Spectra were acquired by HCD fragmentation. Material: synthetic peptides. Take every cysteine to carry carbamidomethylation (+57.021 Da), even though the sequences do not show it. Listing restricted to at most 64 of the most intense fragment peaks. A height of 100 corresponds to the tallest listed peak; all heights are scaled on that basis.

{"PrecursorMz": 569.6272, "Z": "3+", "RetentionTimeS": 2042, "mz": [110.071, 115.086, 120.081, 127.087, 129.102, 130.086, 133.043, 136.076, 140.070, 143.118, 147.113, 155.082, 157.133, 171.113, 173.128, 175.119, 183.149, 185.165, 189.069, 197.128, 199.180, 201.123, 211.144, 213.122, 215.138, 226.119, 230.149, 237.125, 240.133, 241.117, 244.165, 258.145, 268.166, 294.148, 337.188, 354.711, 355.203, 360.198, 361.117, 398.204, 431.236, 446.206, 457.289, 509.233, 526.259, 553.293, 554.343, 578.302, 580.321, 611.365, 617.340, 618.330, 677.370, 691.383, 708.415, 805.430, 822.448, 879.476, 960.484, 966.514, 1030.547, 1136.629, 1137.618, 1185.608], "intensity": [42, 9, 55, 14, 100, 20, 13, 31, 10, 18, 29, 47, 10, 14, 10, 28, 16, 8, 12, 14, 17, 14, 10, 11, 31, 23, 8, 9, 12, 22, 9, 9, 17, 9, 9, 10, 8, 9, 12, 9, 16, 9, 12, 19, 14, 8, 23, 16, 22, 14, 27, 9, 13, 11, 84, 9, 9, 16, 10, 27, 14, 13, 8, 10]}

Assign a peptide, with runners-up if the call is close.
GDMGLPGLSGNPGPPGRK [99%]

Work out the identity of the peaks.
129.102: y1-H2O | 130.086: y1-NH3 | 147.113: y1 | 240.133: int GLS-H2O | 258.145: int GLS | 268.166: int GLP | 354.711: y7 2+ | 361.117: b4 | 457.289: y4 | 526.259: int PGLSGN | 554.343: y5 | 611.365: y6 | 617.340: y13 2+ | 691.383: y7-NH3 | 708.415: y7 | 805.430: y8-NH3 | 822.448: y8 | 879.476: y9 | 966.514: y10 | 1136.629: y12

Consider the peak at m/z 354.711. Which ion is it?
The m/z 354.711 peak is y7 2+, meaning the last 7 residues (PGPPGRK), charge 2+.